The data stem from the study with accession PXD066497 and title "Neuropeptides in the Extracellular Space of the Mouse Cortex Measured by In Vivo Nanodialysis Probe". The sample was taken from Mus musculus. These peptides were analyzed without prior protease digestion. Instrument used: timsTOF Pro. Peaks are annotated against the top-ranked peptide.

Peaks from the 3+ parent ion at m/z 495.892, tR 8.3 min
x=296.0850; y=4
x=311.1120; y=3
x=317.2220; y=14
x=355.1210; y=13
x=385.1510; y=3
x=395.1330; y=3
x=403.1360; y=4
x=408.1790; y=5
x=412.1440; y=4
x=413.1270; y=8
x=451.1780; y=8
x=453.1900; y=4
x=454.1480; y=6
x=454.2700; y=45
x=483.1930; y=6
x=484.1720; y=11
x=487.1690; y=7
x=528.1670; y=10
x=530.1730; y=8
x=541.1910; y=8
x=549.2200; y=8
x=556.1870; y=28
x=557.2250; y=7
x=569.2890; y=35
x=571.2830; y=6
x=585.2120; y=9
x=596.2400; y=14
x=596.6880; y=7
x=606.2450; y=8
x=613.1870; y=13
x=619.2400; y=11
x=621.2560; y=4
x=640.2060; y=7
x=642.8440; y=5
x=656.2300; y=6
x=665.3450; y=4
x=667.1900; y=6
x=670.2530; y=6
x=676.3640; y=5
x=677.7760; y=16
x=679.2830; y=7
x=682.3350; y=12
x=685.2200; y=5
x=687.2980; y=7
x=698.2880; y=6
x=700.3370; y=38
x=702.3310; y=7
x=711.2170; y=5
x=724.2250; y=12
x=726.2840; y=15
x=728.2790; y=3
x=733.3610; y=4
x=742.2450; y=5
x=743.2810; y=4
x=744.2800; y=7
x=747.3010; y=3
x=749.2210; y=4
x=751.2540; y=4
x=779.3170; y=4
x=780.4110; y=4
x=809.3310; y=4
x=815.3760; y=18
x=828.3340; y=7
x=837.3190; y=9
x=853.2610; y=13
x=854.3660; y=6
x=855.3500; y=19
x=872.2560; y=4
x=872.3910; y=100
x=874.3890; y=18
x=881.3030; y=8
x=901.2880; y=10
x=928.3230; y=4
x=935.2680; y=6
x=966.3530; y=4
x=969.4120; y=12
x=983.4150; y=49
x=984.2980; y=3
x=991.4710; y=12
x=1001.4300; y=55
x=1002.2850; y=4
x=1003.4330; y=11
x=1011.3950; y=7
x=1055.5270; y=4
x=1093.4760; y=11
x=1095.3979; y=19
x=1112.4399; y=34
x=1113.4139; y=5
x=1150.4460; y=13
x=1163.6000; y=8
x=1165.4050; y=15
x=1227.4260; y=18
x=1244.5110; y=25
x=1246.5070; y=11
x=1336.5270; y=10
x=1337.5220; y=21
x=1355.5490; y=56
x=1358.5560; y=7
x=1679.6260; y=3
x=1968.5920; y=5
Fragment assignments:
317.2220,y3
408.1790,y7 2+
454.2700,y4
677.7760,y12-H2O 2+
682.3350,y6-H2O
700.3370,y6
815.3760,y7
854.3660,y8-H2O
855.3500,y8-NH3
872.3910,y8
983.4150,y9-H2O
1001.4300,y9
1112.4399,y10-NH3
1244.5110,y11
1355.5490,y12-NH3
Rank 1: LQDQEGDMDHGLK
Reliability: confident, 99%
Modifications: none
Bond coverage: 7 of 12
Protein's organism: Mus musculus
Neutral mass: 1484.654 Da
Order taken from the database: L1-Q2, D3-Q4, M8-D9, G11-K13